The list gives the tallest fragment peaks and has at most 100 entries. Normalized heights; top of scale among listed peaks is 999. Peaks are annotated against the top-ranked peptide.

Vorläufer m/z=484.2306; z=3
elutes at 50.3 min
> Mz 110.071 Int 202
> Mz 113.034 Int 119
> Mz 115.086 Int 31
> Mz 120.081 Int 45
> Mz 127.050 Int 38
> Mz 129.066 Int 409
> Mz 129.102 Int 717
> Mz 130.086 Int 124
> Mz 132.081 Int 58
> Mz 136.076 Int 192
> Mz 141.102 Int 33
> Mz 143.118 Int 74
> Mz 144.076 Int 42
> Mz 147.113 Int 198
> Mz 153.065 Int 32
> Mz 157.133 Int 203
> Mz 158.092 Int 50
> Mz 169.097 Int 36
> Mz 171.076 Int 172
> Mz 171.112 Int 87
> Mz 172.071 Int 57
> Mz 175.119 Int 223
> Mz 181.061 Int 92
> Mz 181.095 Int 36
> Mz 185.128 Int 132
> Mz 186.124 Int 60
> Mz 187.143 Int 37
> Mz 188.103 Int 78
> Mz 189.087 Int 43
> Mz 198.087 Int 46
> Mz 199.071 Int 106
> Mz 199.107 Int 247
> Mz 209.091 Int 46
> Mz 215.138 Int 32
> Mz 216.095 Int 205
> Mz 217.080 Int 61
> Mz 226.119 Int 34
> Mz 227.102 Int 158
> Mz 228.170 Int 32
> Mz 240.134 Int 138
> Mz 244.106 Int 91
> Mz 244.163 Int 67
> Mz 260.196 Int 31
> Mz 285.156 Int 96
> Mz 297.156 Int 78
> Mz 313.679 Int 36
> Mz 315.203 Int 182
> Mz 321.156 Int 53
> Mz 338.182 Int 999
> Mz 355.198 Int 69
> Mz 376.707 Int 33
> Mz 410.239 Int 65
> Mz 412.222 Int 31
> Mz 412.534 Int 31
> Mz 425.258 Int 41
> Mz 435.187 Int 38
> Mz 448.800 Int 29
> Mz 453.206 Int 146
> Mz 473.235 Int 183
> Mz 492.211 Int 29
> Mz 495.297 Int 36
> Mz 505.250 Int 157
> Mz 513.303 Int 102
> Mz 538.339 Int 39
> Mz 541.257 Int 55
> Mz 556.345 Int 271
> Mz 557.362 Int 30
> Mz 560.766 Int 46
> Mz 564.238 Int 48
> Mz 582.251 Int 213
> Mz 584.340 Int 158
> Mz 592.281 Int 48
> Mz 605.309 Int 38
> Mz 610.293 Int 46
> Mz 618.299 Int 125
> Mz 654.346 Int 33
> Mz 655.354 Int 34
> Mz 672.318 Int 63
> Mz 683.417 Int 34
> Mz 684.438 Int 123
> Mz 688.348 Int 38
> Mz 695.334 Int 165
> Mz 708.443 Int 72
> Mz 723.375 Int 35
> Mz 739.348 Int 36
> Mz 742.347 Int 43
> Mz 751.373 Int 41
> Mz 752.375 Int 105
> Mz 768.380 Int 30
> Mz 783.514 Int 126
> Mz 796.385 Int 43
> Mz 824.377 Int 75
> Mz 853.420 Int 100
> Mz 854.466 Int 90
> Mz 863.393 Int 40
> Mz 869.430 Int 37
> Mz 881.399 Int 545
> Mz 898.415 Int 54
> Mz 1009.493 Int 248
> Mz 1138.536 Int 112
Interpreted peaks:
- 175.119: y_1 +R
- 338.182: y_2 +Y
- 453.206: y_3 +D
- 582.251: y_4 +E
- 695.334: y_5 +I
- 824.377: y_6 +E
- 881.399: y_7 +G
- 1009.493: y_8 +K
- 505.250: y_8^2
- 1138.536: y_9 +E
- 618.299: y_10^2 +P
- 412.534: y_10^3
- 216.095: b_2 +TN
- 869.430: b_8
- 158.092: y_1-NH3
- 321.156: y_2-NH3
- 564.238: y_4-H2O
- 863.393: y_7-H2O
- 560.766: y_9-H2O^2
- 198.087: b_2-H2O
- 199.071: b_2-NH3
- 188.103: a_2
- 285.156: a_3
- 355.198: internal PEK
- 541.257: internal PEKGE
- 654.346: internal PEKGEI
- 136.076: imm Y
Peptide: TNPEKGEIEDYR (99%)
Chemical formula: C61H95N17O24; Calculated mass: 1449.6736 Da; Error: -2.5 ppm; Cleavages seen: 10 of 11; Observed mass: 1449.670 Da; Residues whose order the peaks leave open: T1-N2

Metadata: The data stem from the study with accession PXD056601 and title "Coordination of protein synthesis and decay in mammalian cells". Organism(s): Mus musculus. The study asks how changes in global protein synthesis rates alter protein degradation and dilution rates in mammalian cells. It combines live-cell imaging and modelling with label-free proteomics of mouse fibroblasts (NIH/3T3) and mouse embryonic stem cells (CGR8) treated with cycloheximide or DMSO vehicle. Proteolysis: trypsin. Peptides were fragmented with HCD and the spectra were recorded on Orbitrap Exploris 480.